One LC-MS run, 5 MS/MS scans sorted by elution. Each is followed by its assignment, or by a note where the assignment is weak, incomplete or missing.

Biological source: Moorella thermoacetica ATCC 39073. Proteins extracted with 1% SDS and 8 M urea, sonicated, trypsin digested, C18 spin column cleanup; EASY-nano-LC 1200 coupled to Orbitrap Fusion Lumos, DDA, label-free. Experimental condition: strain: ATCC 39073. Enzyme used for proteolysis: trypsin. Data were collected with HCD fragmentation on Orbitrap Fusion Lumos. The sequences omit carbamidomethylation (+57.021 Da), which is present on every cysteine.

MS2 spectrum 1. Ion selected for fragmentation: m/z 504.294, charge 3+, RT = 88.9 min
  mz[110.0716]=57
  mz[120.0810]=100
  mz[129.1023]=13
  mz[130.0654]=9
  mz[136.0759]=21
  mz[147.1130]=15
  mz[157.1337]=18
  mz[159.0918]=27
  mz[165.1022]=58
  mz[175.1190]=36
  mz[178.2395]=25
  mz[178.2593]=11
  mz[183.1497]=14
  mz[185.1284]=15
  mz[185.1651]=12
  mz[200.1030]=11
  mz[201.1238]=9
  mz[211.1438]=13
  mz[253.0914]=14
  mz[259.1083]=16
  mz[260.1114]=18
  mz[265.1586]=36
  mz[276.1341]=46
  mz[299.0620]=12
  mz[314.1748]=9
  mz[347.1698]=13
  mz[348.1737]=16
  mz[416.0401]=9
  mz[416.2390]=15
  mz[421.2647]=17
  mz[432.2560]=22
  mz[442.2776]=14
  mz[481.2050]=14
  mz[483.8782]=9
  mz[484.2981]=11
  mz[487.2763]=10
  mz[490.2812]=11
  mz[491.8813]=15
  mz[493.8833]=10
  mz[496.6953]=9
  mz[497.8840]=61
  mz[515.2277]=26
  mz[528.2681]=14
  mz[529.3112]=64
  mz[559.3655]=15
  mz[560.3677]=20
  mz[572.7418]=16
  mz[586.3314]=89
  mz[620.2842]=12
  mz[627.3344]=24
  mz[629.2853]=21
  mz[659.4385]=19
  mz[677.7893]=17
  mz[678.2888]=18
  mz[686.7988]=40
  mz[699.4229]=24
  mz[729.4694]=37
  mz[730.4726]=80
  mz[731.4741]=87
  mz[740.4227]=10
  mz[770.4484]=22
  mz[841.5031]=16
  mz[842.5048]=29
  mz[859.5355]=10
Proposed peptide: LAEVDVLAIGPGLSR isolated at M+1
Match probability: 99%
Chemical formula: C67H116N18O21 | Calculated mass: 1508.8562 Da | Order taken from the database: L1-A2, V4-D5, G12-S14
Peak identities:
  mz[110.0716]=57 = ?
  mz[120.0810]=100 = ?
  mz[129.1023]=13 = ?
  mz[130.0654]=9 = ?
  mz[136.0759]=21 = ?
  mz[147.1130]=15 = ?
  mz[157.1337]=18 = a(2)+
  mz[159.0918]=27 = ?
  mz[165.1022]=58 = ?
  mz[175.1190]=36 = y(1)+
  mz[178.2395]=25 = ?
  mz[178.2593]=11 = ?
  mz[183.1497]=14 = ?
  mz[185.1284]=15 = b(2)+
  mz[185.1651]=12 = ?
  mz[200.1030]=11 = ?
  mz[201.1238]=9 = ?
  mz[211.1438]=13 = ?
  mz[253.0914]=14 = ?
  mz[259.1083]=16 = ?
  mz[260.1114]=18 = ?
  mz[265.1586]=36 = y(5)++
  mz[276.1341]=46 = ?
  mz[299.0620]=12 = ?
  mz[314.1748]=9 = b(3)+
  mz[347.1698]=13 = ?
  mz[348.1737]=16 = ?
  mz[416.0401]=9 = ?
  mz[416.2390]=15 = ?
  mz[421.2647]=17 = ?
  mz[432.2560]=22 = y(4)+
  mz[442.2776]=14 = y(9)++
  mz[481.2050]=14 = ?
  mz[483.8782]=9 = ?
  mz[484.2981]=11 = ?
  mz[487.2763]=10 = ?
  mz[490.2812]=11 = ?
  mz[491.8813]=15 = ?
  mz[493.8833]=10 = ?
  mz[496.6953]=9 = ?
  mz[497.8840]=61 = ?
  mz[515.2277]=26 = ?
  mz[528.2681]=14 = b(5)+
  mz[529.3112]=64 = y(5)+
  mz[559.3655]=15 = ?
  mz[560.3677]=20 = ?
  mz[572.7418]=16 = ?
  mz[586.3314]=89 = y(6)+
  mz[620.2842]=12 = ?
  mz[627.3344]=24 = b(6)+
  mz[629.2853]=21 = ?
  mz[659.4385]=19 = ?
  mz[677.7893]=17 = ?
  mz[678.2888]=18 = ?
  mz[686.7988]=40 = ?
  mz[699.4229]=24 = y(7)+
  mz[729.4694]=37 = ?
  mz[730.4726]=80 = ?
  mz[731.4741]=87 = ?
  mz[740.4227]=10 = b(7)+
  mz[770.4484]=22 = y(8)+
  mz[841.5031]=16 = ?
  mz[842.5048]=29 = ?
  mz[859.5355]=10 = ?

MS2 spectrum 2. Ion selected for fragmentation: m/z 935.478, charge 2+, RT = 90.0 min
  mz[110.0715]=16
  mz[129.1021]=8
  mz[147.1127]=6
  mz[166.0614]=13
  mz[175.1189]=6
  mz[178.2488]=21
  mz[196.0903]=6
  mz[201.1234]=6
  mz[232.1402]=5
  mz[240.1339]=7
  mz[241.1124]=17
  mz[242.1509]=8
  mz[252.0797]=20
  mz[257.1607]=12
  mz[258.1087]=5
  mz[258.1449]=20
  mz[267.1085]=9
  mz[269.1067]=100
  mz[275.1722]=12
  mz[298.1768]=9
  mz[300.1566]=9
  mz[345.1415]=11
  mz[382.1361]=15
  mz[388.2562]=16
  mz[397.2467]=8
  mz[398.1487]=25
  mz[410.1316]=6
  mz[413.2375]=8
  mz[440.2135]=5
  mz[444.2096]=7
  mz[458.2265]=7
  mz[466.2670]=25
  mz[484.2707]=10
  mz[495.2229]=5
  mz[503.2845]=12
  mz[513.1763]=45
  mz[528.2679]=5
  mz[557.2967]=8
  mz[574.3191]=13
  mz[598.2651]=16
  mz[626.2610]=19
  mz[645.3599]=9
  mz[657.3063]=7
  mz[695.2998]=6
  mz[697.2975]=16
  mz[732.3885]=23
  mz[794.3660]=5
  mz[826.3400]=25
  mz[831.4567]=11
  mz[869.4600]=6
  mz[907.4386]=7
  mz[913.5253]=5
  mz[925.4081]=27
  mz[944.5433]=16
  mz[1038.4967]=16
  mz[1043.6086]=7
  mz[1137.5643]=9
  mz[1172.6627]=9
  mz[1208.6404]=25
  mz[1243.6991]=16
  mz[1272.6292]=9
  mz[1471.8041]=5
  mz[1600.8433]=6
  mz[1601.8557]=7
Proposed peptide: MHEDIAEVLVSAADIQK isolated at M+1
Match probability: 99%
Chemical formula: C80H133N21O28S | Calculated mass: 1867.9350 Da | Order taken from the database: none
Peak identities:
  mz[110.0715]=16 = Imm-H
  mz[129.1021]=8 = y(1)-H2O+
  mz[147.1127]=6 = y(1)+
  mz[166.0614]=13 = ?
  mz[175.1189]=6 = ?
  mz[178.2488]=21 = ?
  mz[196.0903]=6 = ?
  mz[201.1234]=6 = ?
  mz[232.1402]=5 = ?
  mz[240.1339]=7 = ?
  mz[241.1124]=17 = a(2)+
  mz[242.1509]=8 = IQ internal
  mz[252.0797]=20 = ?
  mz[257.1607]=12 = y(2)-H2O+
  mz[258.1087]=5 = AAD internal
  mz[258.1449]=20 = y(2)-NH3+
  mz[267.1085]=9 = HE internal
  mz[269.1067]=100 = b(2)+
  mz[275.1722]=12 = y(2)+
  mz[298.1768]=9 = ?
  mz[300.1566]=9 = DIA internal
  mz[345.1415]=11 = SAAD internal
  mz[382.1361]=15 = HED internal
  mz[388.2562]=16 = y(3)+
  mz[397.2467]=8 = ?
  mz[398.1487]=25 = b(3)+
  mz[410.1316]=6 = ?
  mz[413.2375]=8 = IAEV internal
  mz[440.2135]=5 = ?
  mz[444.2096]=7 = ?
  mz[458.2265]=7 = ?
  mz[466.2670]=25 = ?
  mz[484.2707]=10 = ?
  mz[495.2229]=5 = HEDI internal
  mz[503.2845]=12 = y(4)+
  mz[513.1763]=45 = b(4)+
  mz[528.2679]=5 = ?
  mz[557.2967]=8 = y(5)-NH3+
  mz[574.3191]=13 = y(5)+
  mz[598.2651]=16 = a(5)+
  mz[626.2610]=19 = b(5)+
  mz[645.3599]=9 = y(6)+
  mz[657.3063]=7 = ?
  mz[695.2998]=6 = ?
  mz[697.2975]=16 = b(6)+
  mz[732.3885]=23 = y(7)+
  mz[794.3660]=5 = ?
  mz[826.3400]=25 = b(7)+
  mz[831.4567]=11 = y(8)+
  mz[869.4600]=6 = y(16)++
  mz[907.4386]=7 = ?
  mz[913.5253]=5 = ?
  mz[925.4081]=27 = b(8)+
  mz[944.5433]=16 = y(9)+
  mz[1038.4967]=16 = b(9)+
  mz[1043.6086]=7 = y(10)+
  mz[1137.5643]=9 = b(10)+
  mz[1172.6627]=9 = y(11)+
  mz[1208.6404]=25 = ?
  mz[1243.6991]=16 = y(12)+
  mz[1272.6292]=9 = ?
  mz[1471.8041]=5 = y(14)+
  mz[1600.8433]=6 = y(15)+
  mz[1601.8557]=7 = y(15)+ 13C

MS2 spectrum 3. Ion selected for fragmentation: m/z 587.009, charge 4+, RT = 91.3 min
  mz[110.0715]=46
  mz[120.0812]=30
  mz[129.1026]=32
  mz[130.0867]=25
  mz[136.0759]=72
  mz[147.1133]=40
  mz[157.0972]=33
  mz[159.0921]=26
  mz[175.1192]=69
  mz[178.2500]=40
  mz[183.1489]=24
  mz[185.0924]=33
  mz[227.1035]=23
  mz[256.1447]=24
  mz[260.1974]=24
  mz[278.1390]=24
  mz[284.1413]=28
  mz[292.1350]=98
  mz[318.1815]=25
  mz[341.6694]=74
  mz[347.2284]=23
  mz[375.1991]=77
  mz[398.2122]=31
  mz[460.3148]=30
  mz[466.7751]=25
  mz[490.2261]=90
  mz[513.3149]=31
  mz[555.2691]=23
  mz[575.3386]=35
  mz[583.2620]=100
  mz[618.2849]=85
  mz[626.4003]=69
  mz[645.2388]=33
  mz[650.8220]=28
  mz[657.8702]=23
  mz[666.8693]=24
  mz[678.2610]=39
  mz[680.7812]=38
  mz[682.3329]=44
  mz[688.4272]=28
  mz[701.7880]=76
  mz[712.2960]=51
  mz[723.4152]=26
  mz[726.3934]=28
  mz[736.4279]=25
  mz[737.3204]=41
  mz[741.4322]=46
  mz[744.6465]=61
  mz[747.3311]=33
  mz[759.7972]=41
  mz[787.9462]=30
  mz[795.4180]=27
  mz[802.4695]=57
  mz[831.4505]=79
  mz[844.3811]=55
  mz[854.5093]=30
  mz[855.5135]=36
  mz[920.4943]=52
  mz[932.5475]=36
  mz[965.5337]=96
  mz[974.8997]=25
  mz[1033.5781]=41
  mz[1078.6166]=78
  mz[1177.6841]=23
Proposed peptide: LPWVETTYMENVPEGADAER with a calcium ion in place of two protons (+37.947 Da) (unlocalised)
Match probability: 90%
Peak identities:
  mz[110.0715]=46 = ?
  mz[120.0812]=30 = ?
  mz[129.1026]=32 = ?
  mz[130.0867]=25 = ?
  mz[136.0759]=72 = Imm-Y
  mz[147.1133]=40 = ?
  mz[157.0972]=33 = ?
  mz[159.0921]=26 = Imm-W
  mz[175.1192]=69 = y(1)+
  mz[178.2500]=40 = ?
  mz[183.1489]=24 = a(2)+
  mz[185.0924]=33 = ?
  mz[227.1035]=23 = ?
  mz[256.1447]=24 = ?
  mz[260.1974]=24 = ?
  mz[278.1390]=24 = ?
  mz[284.1413]=28 = ?
  mz[292.1350]=98 = ?
  mz[318.1815]=25 = ?
  mz[341.6694]=74 = ?
  mz[347.2284]=23 = ?
  mz[375.1991]=77 = y(3)+
  mz[398.2122]=31 = ?
  mz[460.3148]=30 = ?
  mz[466.7751]=25 = ?
  mz[490.2261]=90 = y(4)+
  mz[513.3149]=31 = ?
  mz[555.2691]=23 = ?
  mz[575.3386]=35 = ?
  mz[583.2620]=100 = ?
  mz[618.2849]=85 = y(6)+
  mz[626.4003]=69 = ?
  mz[645.2388]=33 = ?
  mz[650.8220]=28 = ?
  mz[657.8702]=23 = ?
  mz[666.8693]=24 = ?
  mz[678.2610]=39 = y(12)++
  mz[680.7812]=38 = ?
  mz[682.3329]=44 = ?
  mz[688.4272]=28 = ?
  mz[701.7880]=76 = ?
  mz[712.2960]=51 = ?
  mz[723.4152]=26 = ?
  mz[726.3934]=28 = ?
  mz[736.4279]=25 = ?
  mz[737.3204]=41 = ?
  mz[741.4322]=46 = ?
  mz[744.6465]=61 = ?
  mz[747.3311]=33 = y(7)+
  mz[759.7972]=41 = y(13)++
  mz[787.9462]=30 = ?
  mz[795.4180]=27 = ?
  mz[802.4695]=57 = ?
  mz[831.4505]=79 = ?
  mz[844.3811]=55 = y(8)+
  mz[854.5093]=30 = ?
  mz[855.5135]=36 = ?
  mz[920.4943]=52 = ?
  mz[932.5475]=36 = ?
  mz[965.5337]=96 = ?
  mz[974.8997]=25 = y(17)++
  mz[1033.5781]=41 = ?
  mz[1078.6166]=78 = ?
  mz[1177.6841]=23 = ?

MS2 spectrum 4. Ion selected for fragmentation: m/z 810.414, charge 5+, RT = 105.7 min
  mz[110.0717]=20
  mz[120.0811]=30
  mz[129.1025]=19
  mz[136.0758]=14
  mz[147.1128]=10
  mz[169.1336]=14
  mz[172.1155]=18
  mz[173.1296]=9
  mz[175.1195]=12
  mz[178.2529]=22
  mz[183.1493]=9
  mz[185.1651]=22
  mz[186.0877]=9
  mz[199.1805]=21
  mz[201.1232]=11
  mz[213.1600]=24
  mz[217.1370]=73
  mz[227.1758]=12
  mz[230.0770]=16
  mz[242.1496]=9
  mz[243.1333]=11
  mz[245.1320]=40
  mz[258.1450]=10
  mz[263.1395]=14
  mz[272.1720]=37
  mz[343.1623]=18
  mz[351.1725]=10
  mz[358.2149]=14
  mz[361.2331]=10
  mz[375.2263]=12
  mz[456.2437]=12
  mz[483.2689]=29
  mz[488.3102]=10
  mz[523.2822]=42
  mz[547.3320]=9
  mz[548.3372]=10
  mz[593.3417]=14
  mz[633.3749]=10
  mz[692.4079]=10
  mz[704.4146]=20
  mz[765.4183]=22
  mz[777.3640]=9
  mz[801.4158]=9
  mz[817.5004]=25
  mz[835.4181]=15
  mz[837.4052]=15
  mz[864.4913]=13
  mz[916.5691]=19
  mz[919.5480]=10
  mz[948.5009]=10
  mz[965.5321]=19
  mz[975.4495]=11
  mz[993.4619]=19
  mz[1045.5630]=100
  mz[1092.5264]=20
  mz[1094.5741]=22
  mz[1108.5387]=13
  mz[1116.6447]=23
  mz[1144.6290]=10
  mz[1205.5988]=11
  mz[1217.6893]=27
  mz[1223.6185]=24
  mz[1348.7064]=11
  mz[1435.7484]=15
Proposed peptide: MLLLDN[Deamidated]IIQTTVKDEFFYHEMIAHVPLNTHPNPR
Match probability: 65%
Also possible: MLLLDNIIQ[Deamidated]TTVKDEFFYHEMIAHVPLNTHPNPR 15%; MLLLDNIIQTTVKDEFFYHEMIAHVPLNTHPNPR isolated at M+1 10%
The 1 Da shift has two readings: isotope or deamidation.
Peak identities, taking the likeliest candidate:
  mz[110.0717]=20 = Imm-H
  mz[120.0811]=30 = Imm-F
  mz[129.1025]=19 = ?
  mz[136.0758]=14 = Imm-Y
  mz[147.1128]=10 = ?
  mz[169.1336]=14 = ?
  mz[172.1155]=18 = ?
  mz[173.1296]=9 = ?
  mz[175.1195]=12 = y(1)+
  mz[178.2529]=22 = ?
  mz[183.1493]=9 = ?
  mz[185.1651]=22 = ?
  mz[186.0877]=9 = ?
  mz[199.1805]=21 = ?
  mz[201.1232]=11 = ?
  mz[213.1600]=24 = ?
  mz[217.1370]=73 = a(2)+
  mz[227.1758]=12 = ?
  mz[230.0770]=16 = ?
  mz[242.1496]=9 = ?
  mz[243.1333]=11 = ?
  mz[245.1320]=40 = b(2)+
  mz[258.1450]=10 = ?
  mz[263.1395]=14 = ?
  mz[272.1720]=37 = y(2)+
  mz[343.1623]=18 = ?
  mz[351.1725]=10 = ?
  mz[358.2149]=14 = b(3)+
  mz[361.2331]=10 = ?
  mz[375.2263]=12 = ?
  mz[456.2437]=12 = ?
  mz[483.2689]=29 = y(4)+
  mz[488.3102]=10 = ?
  mz[523.2822]=42 = y(9)++
  mz[547.3320]=9 = ?
  mz[548.3372]=10 = ?
  mz[593.3417]=14 = ?
  mz[633.3749]=10 = ?
  mz[692.4079]=10 = ?
  mz[704.4146]=20 = ?
  mz[765.4183]=22 = ?
  mz[777.3640]=9 = ?
  mz[801.4158]=9 = ?
  mz[817.5004]=25 = ?
  mz[835.4181]=15 = y(7)+
  mz[837.4052]=15 = ?
  mz[864.4913]=13 = ?
  mz[916.5691]=19 = ?
  mz[919.5480]=10 = ?
  mz[948.5009]=10 = y(8)+
  mz[965.5321]=19 = ?
  mz[975.4495]=11 = ?
  mz[993.4619]=19 = ?
  mz[1045.5630]=100 = y(9)+
  mz[1092.5264]=20 = ?
  mz[1094.5741]=22 = ?
  mz[1108.5387]=13 = ?
  mz[1116.6447]=23 = ?
  mz[1144.6290]=10 = y(10)+
  mz[1205.5988]=11 = ?
  mz[1217.6893]=27 = ?
  mz[1223.6185]=24 = ?
  mz[1348.7064]=11 = ?
  mz[1435.7484]=15 = ?

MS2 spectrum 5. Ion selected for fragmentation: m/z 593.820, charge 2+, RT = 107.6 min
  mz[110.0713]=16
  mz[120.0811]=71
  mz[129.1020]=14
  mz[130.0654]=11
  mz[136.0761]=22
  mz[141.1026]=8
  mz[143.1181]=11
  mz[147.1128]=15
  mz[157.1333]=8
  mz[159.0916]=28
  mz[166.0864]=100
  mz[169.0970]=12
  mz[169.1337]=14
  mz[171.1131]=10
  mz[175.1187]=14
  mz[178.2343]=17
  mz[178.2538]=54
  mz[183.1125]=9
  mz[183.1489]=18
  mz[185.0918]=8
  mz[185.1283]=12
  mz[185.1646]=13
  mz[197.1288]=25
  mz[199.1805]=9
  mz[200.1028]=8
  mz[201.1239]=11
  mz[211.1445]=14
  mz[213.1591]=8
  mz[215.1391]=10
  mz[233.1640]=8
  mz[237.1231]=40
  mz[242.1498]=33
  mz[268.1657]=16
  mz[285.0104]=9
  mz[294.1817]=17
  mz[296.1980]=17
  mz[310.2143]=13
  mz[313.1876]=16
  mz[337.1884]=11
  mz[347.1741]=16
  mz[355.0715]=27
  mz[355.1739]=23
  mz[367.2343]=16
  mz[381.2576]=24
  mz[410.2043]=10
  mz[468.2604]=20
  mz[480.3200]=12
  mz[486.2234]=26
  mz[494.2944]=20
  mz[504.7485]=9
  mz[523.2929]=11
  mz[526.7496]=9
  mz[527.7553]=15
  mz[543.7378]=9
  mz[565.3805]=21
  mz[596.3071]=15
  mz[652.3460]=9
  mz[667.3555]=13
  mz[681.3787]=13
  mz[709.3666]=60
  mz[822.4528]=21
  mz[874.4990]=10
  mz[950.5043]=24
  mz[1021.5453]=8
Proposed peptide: IGPSPAWLQAF
Match probability: 99%
Chemical formula: C58H83N13O14 | Calculated mass: 1185.6182 Da | Order taken from the database: I1-G2, S4-A6
Peak identities:
  mz[110.0713]=16 = ?
  mz[120.0811]=71 = Imm-F
  mz[129.1020]=14 = ?
  mz[130.0654]=11 = ?
  mz[136.0761]=22 = ?
  mz[141.1026]=8 = ?
  mz[143.1181]=11 = a(2)+
  mz[147.1128]=15 = ?
  mz[157.1333]=8 = ?
  mz[159.0916]=28 = Imm-W
  mz[166.0864]=100 = y(1)+
  mz[169.0970]=12 = ?
  mz[169.1337]=14 = ?
  mz[171.1131]=10 = b(2)+
  mz[175.1187]=14 = ?
  mz[178.2343]=17 = ?
  mz[178.2538]=54 = ?
  mz[183.1125]=9 = ?
  mz[183.1489]=18 = ?
  mz[185.0918]=8 = ?
  mz[185.1283]=12 = ?
  mz[185.1646]=13 = ?
  mz[197.1288]=25 = ?
  mz[199.1805]=9 = ?
  mz[200.1028]=8 = ?
  mz[201.1239]=11 = ?
  mz[211.1445]=14 = ?
  mz[213.1591]=8 = ?
  mz[215.1391]=10 = ?
  mz[233.1640]=8 = ?
  mz[237.1231]=40 = y(2)+
  mz[242.1498]=33 = ?
  mz[268.1657]=16 = b(3)+
  mz[285.0104]=9 = ?
  mz[294.1817]=17 = ?
  mz[296.1980]=17 = ?
  mz[310.2143]=13 = ?
  mz[313.1876]=16 = LQA internal
  mz[337.1884]=11 = b(4)-H2O+
  mz[347.1741]=16 = y(3)-H2O+
  mz[355.0715]=27 = ?
  mz[355.1739]=23 = PAW internal
  mz[367.2343]=16 = ?
  mz[381.2576]=24 = ?
  mz[410.2043]=10 = ?
  mz[468.2604]=20 = PAWL internal
  mz[480.3200]=12 = ?
  mz[486.2234]=26 = ?
  mz[494.2944]=20 = ?
  mz[504.7485]=9 = ?
  mz[523.2929]=11 = b(6)+
  mz[526.7496]=9 = ?
  mz[527.7553]=15 = ?
  mz[543.7378]=9 = ?
  mz[565.3805]=21 = ?
  mz[596.3071]=15 = ?
  mz[652.3460]=9 = PSPAWL internal
  mz[667.3555]=13 = PAWLQA internal
  mz[681.3787]=13 = ?
  mz[709.3666]=60 = b(7)+
  mz[822.4528]=21 = b(8)+
  mz[874.4990]=10 = ?
  mz[950.5043]=24 = b(9)+
  mz[1021.5453]=8 = b(10)+